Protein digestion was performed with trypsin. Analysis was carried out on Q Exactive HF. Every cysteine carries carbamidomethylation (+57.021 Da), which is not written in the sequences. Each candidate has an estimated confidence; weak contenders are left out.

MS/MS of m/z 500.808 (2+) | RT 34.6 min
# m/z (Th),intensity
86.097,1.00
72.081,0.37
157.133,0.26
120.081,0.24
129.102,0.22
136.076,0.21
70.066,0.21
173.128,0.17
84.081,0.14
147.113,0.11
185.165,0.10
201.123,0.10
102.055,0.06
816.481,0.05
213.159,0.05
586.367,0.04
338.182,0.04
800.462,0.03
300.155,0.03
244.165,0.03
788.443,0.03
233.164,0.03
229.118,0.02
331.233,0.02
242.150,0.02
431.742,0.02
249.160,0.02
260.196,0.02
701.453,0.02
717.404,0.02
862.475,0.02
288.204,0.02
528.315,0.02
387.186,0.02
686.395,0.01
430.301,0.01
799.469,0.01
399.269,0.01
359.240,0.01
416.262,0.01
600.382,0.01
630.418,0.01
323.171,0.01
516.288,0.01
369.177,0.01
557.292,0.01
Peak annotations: y1 (147.113), y2 (260.196), y3 (331.233), y4 (430.301), y6 (630.418), y7 (701.453), y8 (816.481), b3 (300.155), y1-H2O (129.102), a2 (157.133), internal-TV-CO (173.128), internal-TV (201.123), internal-LD (229.118), internal-DATV (387.186), imm(V) (72.081), imm(K-NH3) (84.081), imm(L/I) (86.097)
Putative peptide: ALDATVVAIK
Est. probability: 0.99
Other contenders: -
Calculated mass: 999.5964 Da
Intensity explained: 67%
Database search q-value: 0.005
Measured neutral mass: 999.601 Da
Order taken from the database: A1-L2, T5-V6